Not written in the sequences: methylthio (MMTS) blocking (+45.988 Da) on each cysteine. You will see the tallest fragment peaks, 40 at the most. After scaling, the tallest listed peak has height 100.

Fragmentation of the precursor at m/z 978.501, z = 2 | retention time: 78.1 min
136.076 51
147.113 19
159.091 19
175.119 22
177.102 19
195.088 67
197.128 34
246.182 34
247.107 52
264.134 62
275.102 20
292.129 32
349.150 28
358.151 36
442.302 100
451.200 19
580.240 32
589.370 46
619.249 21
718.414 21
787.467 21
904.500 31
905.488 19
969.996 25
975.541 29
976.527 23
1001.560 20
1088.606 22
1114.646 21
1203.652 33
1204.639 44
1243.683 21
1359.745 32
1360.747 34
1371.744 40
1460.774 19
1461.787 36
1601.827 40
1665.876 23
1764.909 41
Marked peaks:
* 147.11 = y1
* 246.18 = y2
* 442.30 = y4
* 589.37 = y5
* 718.41 = y6
* 904.50 = y7
* 975.54 = y8
* 1088.61 = y9
* 1203.65 = y10
* 1359.75 = y12
* 1460.77 = y13
* 292.13 = b2
* 349.15 = b3
* 275.10 = b2-NH3
* 580.24 = b5-NH3
* 264.13 = a2
* 970.00 = parent-NH3(2+)
* 197.13 = int PV
* 136.08 = Imm-Y
* 159.09 = Imm-W
* 1360.75 = y12+i
Peptide matches:
* QYGFTGVDLAWEFPVVK | 99%
Monoisotopic mass: 1954.9829 Da | Explained intensity: 55% | Taxon: Diaphorina citri | Residues the ladder does not order: Q1-Y2, G6-V7, P14-V15

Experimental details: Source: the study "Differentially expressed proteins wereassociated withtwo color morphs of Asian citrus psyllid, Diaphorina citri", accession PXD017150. organism=Diaphorina citri. Peptides were generated by digestion with trypsin. Run on Q Exactive.